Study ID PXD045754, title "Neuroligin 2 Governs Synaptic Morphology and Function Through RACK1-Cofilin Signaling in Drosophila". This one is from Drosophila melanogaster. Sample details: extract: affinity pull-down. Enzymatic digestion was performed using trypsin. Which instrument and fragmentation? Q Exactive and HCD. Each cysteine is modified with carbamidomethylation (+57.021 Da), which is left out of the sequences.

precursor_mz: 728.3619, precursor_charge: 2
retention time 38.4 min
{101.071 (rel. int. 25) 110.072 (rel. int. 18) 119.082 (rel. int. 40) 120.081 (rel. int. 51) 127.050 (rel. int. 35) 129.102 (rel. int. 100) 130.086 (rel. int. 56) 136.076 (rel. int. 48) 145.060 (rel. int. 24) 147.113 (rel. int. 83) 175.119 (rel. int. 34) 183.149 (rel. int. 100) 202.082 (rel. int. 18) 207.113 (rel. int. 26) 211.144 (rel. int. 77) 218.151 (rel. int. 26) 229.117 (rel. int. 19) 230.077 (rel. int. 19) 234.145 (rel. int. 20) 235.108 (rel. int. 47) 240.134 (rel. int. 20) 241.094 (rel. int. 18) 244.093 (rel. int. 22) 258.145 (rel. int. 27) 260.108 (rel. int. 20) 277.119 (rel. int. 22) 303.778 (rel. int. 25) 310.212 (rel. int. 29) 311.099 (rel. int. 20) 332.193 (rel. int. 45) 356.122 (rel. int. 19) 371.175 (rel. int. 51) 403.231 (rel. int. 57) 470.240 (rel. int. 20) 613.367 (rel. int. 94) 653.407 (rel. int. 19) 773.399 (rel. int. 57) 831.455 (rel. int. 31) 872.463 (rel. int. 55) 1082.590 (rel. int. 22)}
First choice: GDGGSPLVCPIAGQK
Estimated confidence: 90%
Molecular formula: C61H102N18O21S
Theoretical neutral mass: 1454.7188 Da
Mass error: -6.5 ppm
Intensity explained: 52%
Backbone bonds with an ion: 8 of 14
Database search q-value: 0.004
Organism: Drosophila melanogaster
Order taken from the database: G1-G3, G4-S5, P6-L7, P10-I11, G13-Q14
Fragment matches: 129.102 [y1-H2O]; 613.367 [y6]; 147.113 [y1]; 773.399 [y7]; 403.231 [y4]; 130.086 [y1-NH3]; 872.463 [y8]; 371.175 [internal CPI]; 332.193 [y3]; 310.212 [internal PLV]; 258.145 [y2-NH3]; 101.071 [Imm-Q]; 145.060 [a2]; 1082.590 [y10]; 470.240 [internal PLVC]; 356.122 [b5-H2O]; 230.077 [b3]; 202.082 [a3]